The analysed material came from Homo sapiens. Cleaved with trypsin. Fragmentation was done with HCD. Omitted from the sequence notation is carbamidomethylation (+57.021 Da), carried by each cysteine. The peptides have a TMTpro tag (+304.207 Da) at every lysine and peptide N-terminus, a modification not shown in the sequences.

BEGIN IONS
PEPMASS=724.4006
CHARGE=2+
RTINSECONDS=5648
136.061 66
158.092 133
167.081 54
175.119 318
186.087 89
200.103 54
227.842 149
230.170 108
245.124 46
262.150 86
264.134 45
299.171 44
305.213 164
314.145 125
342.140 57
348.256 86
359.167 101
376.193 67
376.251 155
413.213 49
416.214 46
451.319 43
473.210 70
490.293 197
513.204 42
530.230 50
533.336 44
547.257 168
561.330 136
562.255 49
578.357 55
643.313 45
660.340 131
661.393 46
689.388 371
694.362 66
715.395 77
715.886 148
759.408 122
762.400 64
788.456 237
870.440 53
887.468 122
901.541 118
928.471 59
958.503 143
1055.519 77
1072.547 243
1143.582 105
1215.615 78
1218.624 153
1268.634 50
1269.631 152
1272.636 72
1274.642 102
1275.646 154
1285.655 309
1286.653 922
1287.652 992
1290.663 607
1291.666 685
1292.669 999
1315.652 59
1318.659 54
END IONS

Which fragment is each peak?
175.119 is y1 | 262.150 is y2 | 376.193 is y3 | 547.257 is y5 | 660.340 is y6 | 759.408 is y7 | 887.468 is y8 | 958.503 is y9 | 1072.547 is y10 | 376.251 is b1 | 490.293 is b2 | 561.330 is b3 | 689.388 is b4 | 788.456 is b5 | 901.541 is b6 | 158.092 is y1-NH3 | 245.124 is y2-NH3 | 359.167 is y3-NH3 | 473.210 is y4-NH3 | 530.230 is y5-NH3 | 643.313 is y6-NH3 | 870.440 is y8-NH3 | 1055.519 is y10-NH3 | 348.256 is a1 | 533.336 is a3 | 661.393 is a4 | 715.395 is p-H2O²⁺ | 715.886 is p-NH3²⁺ | 299.171 is AQV internal | 314.145 is NAQ internal | 413.213 is NAQV internal | 305.213 is tag ion

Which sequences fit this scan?
#1 ANAQVLGNNSR	99%